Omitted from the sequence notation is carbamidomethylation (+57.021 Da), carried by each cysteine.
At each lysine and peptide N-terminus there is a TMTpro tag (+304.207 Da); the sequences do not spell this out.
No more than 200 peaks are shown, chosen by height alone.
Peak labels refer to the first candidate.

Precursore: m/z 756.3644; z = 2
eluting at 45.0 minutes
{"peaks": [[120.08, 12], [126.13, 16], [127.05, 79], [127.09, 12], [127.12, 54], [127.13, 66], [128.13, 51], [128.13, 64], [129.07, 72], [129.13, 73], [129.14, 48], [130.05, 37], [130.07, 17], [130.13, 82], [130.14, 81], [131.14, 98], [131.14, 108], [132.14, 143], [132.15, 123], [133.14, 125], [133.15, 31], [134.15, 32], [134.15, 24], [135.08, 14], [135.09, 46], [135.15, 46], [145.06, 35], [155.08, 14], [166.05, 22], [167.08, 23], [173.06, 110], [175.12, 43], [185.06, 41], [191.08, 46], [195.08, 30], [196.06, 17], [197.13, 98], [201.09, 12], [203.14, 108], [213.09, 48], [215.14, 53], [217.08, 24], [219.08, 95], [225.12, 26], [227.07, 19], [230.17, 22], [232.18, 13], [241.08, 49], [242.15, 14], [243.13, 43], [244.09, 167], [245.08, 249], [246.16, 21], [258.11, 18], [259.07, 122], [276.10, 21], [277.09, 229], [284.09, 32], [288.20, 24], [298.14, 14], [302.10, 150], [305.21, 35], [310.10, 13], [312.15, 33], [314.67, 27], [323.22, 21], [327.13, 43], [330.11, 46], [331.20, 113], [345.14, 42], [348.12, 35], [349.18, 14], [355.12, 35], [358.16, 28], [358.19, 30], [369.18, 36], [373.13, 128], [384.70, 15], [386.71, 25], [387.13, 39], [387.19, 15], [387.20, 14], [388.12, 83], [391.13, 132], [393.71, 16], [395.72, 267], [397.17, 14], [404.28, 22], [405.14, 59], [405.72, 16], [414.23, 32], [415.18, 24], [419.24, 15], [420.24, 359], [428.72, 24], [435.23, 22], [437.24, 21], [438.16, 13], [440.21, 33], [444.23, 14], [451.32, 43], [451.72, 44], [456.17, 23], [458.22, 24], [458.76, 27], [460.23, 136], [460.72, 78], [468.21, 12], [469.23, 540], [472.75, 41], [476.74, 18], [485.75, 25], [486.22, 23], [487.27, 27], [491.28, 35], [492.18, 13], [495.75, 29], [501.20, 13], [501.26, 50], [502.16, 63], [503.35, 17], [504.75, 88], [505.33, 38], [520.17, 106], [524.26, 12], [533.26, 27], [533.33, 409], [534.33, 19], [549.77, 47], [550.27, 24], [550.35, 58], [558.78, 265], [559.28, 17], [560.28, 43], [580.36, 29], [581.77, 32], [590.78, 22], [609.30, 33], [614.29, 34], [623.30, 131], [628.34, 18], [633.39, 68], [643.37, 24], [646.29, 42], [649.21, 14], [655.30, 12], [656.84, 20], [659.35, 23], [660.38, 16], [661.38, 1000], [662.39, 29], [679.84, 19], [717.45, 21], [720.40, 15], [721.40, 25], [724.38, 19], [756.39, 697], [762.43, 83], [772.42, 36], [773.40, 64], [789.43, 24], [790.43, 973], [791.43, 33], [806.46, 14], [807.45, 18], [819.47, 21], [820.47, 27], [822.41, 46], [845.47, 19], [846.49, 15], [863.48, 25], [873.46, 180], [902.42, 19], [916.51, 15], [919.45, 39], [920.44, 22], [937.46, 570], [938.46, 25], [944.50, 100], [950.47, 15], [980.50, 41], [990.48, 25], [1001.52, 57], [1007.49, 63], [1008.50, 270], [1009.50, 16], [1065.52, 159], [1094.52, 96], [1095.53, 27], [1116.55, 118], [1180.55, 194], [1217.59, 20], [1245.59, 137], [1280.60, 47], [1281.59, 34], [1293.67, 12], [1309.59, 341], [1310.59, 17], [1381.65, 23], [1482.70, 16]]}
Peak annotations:
reporter	126.13
reporter	127.12
reporter	127.13
reporter	128.13
reporter	128.13
internal AG	129.07
reporter	129.13
reporter	129.14
reporter	130.13
reporter	130.14
reporter	131.14
reporter	131.14
reporter	132.14
reporter	132.15
reporter	133.14
reporter	133.15
reporter	134.15
reporter	134.15
reporter	135.15
internal GD-CO	145.06
internal GD	173.06
internal M(ox)A-CO	191.08
y2	203.14
internal EI-CO	215.14
internal DE-CO	217.08
internal M(ox)A	219.08
internal EI-H2O	225.12
internal DE-H2O	227.07
internal LQ	242.15
internal EI	243.13
internal AGD	244.09
internal DE	245.08
internal QE	258.11
internal EM(ox)-H2O	259.07
internal M(ox)AG	276.10
internal EM(ox)	277.09
internal GDE-H2O	284.09
internal GDE	302.10
tag ion	305.21
internal EM(ox)A-H2O	330.11
internal EM(ox)A	348.12
internal DEI	358.16
internal AGDE	373.13
internal QEM(ox)-H2O	387.13
internal M(ox)AGD	391.13
internal QEM(ox)	405.14
internal GDEI	415.18
b1	420.24
y5-H2O	486.22
a2	505.33
b2	533.33
b2 M+1	534.33
a3	633.39
b3-H2O	643.37
b3	661.38
b3 M+1	662.39
a4	762.43
b4-H2O	772.42
b4-NH3	773.40
b4	790.43
b4 M+1	791.43
b5-CH4SO	873.46
b5-H2O	919.45
b5-NH3	920.44
b5	937.46
b5 M+1	938.46
b6-CH4SO	944.50
a6	980.50
b6-H2O	990.48
b7-CH4SO	1001.52
b6	1008.50
b6 M+1	1009.50
b7	1065.52
b8-CH4SO	1116.55
b8	1180.55
b9-CH4SO	1245.59
a9	1281.59
b9	1309.59
b9 M+1	1310.59
Peptide matches:
#1 DLQEM(ox)AGDEIA (confidence 0.99)
Modifications: oxidation on M5 | Chemical formula: C56[13C]7H103N13[15N]2O25S | Monoisotopic mass: 1510.7146 Da | Precursor mass error: -0.2 ppm | Cleavages seen: 9 of 10 | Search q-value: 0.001 | Source protein: Small ribosomal subunit protein uS14m (Mrps14, Q9CR88) | Residues: 66-76 | Species: Mus musculus | Precursor neutral mass: 1510.714 Da | Stretches of unproven order: I10-A11

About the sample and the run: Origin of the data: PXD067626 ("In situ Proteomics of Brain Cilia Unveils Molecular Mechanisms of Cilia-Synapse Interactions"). Sample organism: Mus musculus. Conditions of this sample: extract: streptavidin-enriched biotinylated proteins; fraction: fraction 1. The protease here was trypsin. Note that fragmentation was by HCD.